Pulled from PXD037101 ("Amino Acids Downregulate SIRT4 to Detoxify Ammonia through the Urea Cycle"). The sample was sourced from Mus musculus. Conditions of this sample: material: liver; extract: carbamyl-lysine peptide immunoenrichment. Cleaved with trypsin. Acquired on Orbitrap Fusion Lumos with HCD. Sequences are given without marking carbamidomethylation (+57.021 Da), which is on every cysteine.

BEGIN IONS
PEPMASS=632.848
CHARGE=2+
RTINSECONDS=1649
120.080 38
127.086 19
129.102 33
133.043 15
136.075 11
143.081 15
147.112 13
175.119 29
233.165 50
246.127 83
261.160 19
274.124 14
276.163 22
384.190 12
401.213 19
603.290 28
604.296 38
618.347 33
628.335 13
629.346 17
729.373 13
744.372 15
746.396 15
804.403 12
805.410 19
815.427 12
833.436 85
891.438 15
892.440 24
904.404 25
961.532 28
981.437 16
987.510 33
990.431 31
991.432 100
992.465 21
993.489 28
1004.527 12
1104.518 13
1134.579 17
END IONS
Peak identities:
mz,ion
120.08,F immonium
129.10,y1-18
147.11,y1
233.17,a2
261.16,b2
618.35,y6
629.35,b5-18
729.37,y7-17
746.40,y7
805.41,b7
815.43,y8-18
833.44,y8
987.51,y9-17
1004.53,y9
1134.58,y10-17
Peptide: IFK(+43.01)SQGTALEK
Match probability: 0.90
Modifications: carbamylation on K3
Explained intensity: 39%
Bonds covered: 6 of 10
From protein: Malate dehydrogenase, cytoplasmic (Mdh1, P14152)
Observed mass: 1263.681 Da